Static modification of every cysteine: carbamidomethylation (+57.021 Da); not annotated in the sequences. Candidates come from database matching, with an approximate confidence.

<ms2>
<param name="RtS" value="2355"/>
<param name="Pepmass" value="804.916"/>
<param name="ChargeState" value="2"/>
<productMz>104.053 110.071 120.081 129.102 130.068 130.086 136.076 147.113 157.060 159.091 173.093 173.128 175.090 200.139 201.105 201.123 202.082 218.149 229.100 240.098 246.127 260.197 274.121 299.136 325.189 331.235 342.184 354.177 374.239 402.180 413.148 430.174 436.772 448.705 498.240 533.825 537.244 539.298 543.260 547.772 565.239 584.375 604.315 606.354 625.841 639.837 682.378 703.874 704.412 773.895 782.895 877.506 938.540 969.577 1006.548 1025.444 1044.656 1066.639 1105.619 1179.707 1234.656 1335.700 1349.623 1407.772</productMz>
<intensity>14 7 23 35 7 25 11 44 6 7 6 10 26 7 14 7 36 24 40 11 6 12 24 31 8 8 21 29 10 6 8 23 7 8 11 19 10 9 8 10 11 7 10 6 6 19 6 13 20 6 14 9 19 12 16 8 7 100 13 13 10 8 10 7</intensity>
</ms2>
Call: MAATEVEGITPLNLK and a sodium ion in place of a proton (+21.982 Da), position not fixed by the fragments (90%)
From protein: C3/C5 convertase (LOC106563698, A0A1S3L2E5)
Protein positions: 658-672
Organism: Salmo salar
Observed mass: 1607.817 Da
Assignments: 104.053 [M immonium], 129.102 [y1-18], 130.086 [y1-17], 147.113 [y1], 175.090 [a2], 246.127 [a3], 260.197 [y2], 274.121 [b3], 374.239 [y3], 584.375 [y5], 703.874 [y13^2+], 1006.548 [y9], 1025.444 [b10], 1105.619 [y10], 1234.656 [y11], 1335.700 [y12], 1349.623 [b13]

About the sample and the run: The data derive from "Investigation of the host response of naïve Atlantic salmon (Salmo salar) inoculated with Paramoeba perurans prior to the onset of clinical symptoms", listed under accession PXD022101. Sample from Salmo salar. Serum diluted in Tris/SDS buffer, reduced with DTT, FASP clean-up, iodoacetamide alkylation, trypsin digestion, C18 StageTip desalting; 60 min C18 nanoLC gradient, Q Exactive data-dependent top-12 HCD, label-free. The sample was digested using trypsin. The instrument was Q Exactive, and the fragmentation method was HCD.